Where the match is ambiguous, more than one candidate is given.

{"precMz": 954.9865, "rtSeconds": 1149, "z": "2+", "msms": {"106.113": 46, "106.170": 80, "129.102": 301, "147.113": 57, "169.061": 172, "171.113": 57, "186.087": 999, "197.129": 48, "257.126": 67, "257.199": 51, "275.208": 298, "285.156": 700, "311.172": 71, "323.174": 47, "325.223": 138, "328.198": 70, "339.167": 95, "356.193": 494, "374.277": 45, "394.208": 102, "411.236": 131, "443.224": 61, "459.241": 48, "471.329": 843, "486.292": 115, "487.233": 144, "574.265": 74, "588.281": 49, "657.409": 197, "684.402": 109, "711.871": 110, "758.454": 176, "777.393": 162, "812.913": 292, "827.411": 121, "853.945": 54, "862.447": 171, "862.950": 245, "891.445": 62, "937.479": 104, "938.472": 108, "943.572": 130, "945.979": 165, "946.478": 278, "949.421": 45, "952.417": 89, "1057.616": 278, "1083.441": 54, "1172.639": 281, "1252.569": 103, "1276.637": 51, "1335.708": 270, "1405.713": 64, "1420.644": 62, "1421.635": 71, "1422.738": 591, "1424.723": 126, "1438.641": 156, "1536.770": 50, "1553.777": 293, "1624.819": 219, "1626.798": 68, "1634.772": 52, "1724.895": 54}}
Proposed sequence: GQVAMSYDNGKTWPVKK
Confidence: very strong
Modifications: none
Chemical formula: C85H133N23O25S
Backbone bonds with an ion: 14 of 16
Protein match: exo-alpha-sialidase (Amuc_0625, B2UPI5)
Order not shown by the fragments: G1-Q2, G10-K11
Annotation: [(129.102, "y1-H2O"), (147.113, "y1"), (169.061, "b2-NH3"), (171.113, "VA internal"), (186.087, "b2"), (197.129, "PV internal"), (257.199, "y2-H2O"), (275.208, "y2"), (285.156, "b3"), (325.223, "PVK internal"), (328.198, "a4"), (339.167, "b4-NH3"), (356.193, "b4"), (374.277, "y3"), (459.241, "a5"), (471.329, "y4"), (487.233, "b5"), (574.265, "b6"), (657.409, "y5"), (711.871, "y12++"), (758.454, "y6"), (777.393, "y13++"), (812.913, "y14++"), (862.447, "y15++"), (862.950, "y15++ M+1"), (943.572, "y8"), (945.979, "precursor-H2O++"), (946.478, "precursor-NH3++"), (1057.616, "y9"), (1172.639, "y10"), (1252.569, "b12"), (1335.708, "y11"), (1405.713, "y12-NH3"), (1420.644, "b13-H2O"), (1421.635, "b13-H2O M+1"), (1422.738, "y12"), (1438.641, "b13"), (1553.777, "y13"), (1624.819, "y14"), (1634.772, "b15")]

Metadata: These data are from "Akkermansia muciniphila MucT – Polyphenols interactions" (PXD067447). Species of origin: Akkermansia muciniphila ATCC BAA-835. Digestion protease: trypsin. The mass spectrometer used was Orbitrap Exploris 480, with HCD as the fragmentation method.